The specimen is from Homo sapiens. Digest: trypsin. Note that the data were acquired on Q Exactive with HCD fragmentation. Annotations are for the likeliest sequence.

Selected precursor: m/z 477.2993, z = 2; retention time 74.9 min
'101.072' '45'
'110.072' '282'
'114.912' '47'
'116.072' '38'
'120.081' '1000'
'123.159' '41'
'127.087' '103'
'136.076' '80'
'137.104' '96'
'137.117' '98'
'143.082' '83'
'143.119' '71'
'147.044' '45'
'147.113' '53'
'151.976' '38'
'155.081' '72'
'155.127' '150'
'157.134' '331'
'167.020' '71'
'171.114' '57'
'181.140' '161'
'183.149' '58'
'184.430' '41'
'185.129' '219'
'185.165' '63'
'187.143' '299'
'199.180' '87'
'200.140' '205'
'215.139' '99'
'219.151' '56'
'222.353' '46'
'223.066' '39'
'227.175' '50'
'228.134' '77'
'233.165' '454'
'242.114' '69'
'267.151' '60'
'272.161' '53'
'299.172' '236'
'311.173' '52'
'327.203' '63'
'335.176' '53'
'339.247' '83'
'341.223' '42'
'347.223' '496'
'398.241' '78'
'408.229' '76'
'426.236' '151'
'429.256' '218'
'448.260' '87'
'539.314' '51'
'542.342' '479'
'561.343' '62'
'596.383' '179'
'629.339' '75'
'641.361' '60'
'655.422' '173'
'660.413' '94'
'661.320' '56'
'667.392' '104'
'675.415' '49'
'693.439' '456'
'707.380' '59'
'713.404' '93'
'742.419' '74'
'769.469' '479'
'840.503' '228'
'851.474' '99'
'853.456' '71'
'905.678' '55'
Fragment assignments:
  120.081 immonium F
  157.134 a2
  181.140 y1
  185.129 b2
  299.172 b3
  429.256 y3
  542.342 y4
  655.422 y5
  769.469 y6
  840.503 y7
Likeliest peptide: LANILFTR(+6) [99%]
Mods: a heavy SILAC label on R8 | Monoisotopic mass: 952.5801 Da | Precursor mass error: +4.1 ppm | Matched intensity: 37% | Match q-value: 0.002 | Protein's organism: Homo sapiens | Neutral mass: 952.584 Da